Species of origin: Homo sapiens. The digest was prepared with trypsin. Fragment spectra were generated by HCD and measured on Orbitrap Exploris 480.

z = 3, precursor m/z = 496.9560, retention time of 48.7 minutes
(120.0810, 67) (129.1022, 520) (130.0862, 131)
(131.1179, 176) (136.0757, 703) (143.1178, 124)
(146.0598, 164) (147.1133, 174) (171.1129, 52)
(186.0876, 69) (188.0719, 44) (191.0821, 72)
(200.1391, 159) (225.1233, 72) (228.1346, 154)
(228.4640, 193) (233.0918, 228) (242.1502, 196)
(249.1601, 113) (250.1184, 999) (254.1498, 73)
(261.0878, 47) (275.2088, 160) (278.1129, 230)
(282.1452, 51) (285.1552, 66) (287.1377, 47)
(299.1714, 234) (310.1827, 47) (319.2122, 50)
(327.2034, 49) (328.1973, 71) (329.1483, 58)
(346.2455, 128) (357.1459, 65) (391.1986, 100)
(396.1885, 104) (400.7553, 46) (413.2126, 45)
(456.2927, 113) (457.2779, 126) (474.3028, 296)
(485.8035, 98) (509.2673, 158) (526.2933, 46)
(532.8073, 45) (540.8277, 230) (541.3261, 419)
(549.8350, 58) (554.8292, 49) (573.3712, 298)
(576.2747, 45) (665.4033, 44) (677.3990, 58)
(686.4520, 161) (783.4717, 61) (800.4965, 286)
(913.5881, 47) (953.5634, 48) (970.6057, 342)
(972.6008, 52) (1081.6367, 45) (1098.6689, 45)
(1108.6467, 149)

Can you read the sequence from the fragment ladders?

The precursor m/z of 496.9560 at charge 3+ translates to a neutral mass of 1487.846 Da.

Here is the y series, read from the C-terminus and starting from water plus a proton (19.018):
y1 147.1133: +128.0955 = K
y2 275.2088: +128.0955 = K
y3 346.2455: +71.0367 = A
y4 474.3028: +128.0573 = Q
y5 573.3712: +99.0684 = V
y6 686.4520: +113.0808 = L/I
y7 800.4965: +114.0445 = N
y8 913.5881: +113.0916 = L/I
y9 970.6057: +57.0176 = G
y10 1098.6689: +128.0632 = Q
Step from the final y ion to the whole peptide (MH+): 390.18 = a gap (residues unknown)

Here is the b series, read from the N-terminus and starting from a proton (1.007):
b2 278.1129: +277.1056 = a gap that may be N + Y (this step gives no order)
b3 391.1986: +113.0857 = L/I
b5 576.2747: +185.0761 = a gap that may be A + N, or G + Q (this step gives no order)

Partial sequence: [277.1056]LQGLNLVQAKK. Leu and Ile weigh the same, so both are written L.

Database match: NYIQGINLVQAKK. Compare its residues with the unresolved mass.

NY accounts for the 277.1056 gap (calc. 277.106).
The whole peptide comes to 1487.846 Da, against 1487.846 measured.

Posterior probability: 99%
Identified fragments: 250.1184 a(2); 136.0757 imm(Y); 129.1022 y(1)-18; 541.3261 y(10)-17^2+; 970.6057 y(9); 573.3712 y(5); 474.3028 y(4); 800.4965 y(7); 299.1714 internal IQG; 278.1129 b(2); 242.1502 internal IQ; 147.1133 y(1); 686.4520 y(6); 275.2088 y(2); 200.1391 internal AK; 228.1346 internal IN; 130.0862 y(1)-17; 346.2455 y(3); 457.2779 y(4)-17; 143.1178 internal GI-28; 456.2927 y(4)-18; 391.1986 b(3); 485.8035 y(9)^2+; 328.1973 internal QAK; 186.0876 internal QG; 285.1552 internal GIN; 783.4717 y(7)-17; 549.8350 y(10)^2+; 171.1129 internal GI; 327.2034 internal NLV; 953.5634 y(9)-17; 913.5881 y(8); 261.0878 b(2)-17; 400.7553 y(7)^2+; 576.2747 b(5); 1081.6367 y(10)-17; 1098.6689 y(10); 413.2126 internal QGIN